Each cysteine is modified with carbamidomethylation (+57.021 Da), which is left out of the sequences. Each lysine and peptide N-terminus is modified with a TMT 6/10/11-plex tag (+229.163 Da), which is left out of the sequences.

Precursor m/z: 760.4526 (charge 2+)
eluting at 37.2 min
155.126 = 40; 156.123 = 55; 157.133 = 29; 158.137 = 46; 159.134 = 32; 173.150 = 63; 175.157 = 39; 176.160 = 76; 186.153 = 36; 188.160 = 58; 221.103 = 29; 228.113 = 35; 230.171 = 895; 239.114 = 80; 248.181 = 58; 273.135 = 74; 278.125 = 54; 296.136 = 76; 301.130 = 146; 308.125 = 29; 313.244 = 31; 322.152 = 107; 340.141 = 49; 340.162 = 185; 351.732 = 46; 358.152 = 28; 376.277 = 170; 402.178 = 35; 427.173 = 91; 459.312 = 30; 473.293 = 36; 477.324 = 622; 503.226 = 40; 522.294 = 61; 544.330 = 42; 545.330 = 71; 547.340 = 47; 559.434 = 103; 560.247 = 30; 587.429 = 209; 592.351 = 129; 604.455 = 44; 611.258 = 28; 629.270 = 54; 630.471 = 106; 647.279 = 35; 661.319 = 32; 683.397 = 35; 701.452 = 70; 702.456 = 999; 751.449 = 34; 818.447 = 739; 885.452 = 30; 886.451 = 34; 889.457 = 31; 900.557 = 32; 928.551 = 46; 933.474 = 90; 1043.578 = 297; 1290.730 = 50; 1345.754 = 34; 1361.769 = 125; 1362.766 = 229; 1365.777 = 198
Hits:
#1 KDPEDTK [high]
Mods: only the fixed ones | Precursor error: +2.9 ppm | Explained intensity: 60% | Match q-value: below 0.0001 | Protein: Breast carcinoma-amplified sequence 1 homolog (Bcas1, Q80YN3) | Residues: 304-310 | Neutral mass: 1518.891 Da | Residues the ladder does not order: P3-E4
Fragment assignments: 230.171 tag ion; 376.277 y(1)+; 459.312 y(2)-H2O+; 477.324 y(2)+; 522.294 b(5)++; 559.434 a(1)+; 587.429 b(1)+; 592.351 y(3)+; 702.456 b(2)+; 751.449 precursor-H2O++; 818.447 y(5)+; 900.557 a(4)+; 928.551 b(4)+; 933.474 y(6)+; 1043.578 b(5)+

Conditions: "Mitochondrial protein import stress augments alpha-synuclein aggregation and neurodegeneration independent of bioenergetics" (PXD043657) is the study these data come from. The sample is from Mus musculus. The sample: material: spinal cord, Triton X-100 insoluble fraction; extract: 0.5% Triton X-100 insoluble fraction. Protease for the digest: trypsin. Tandem mass spectra were obtained on Orbitrap Fusion Lumos.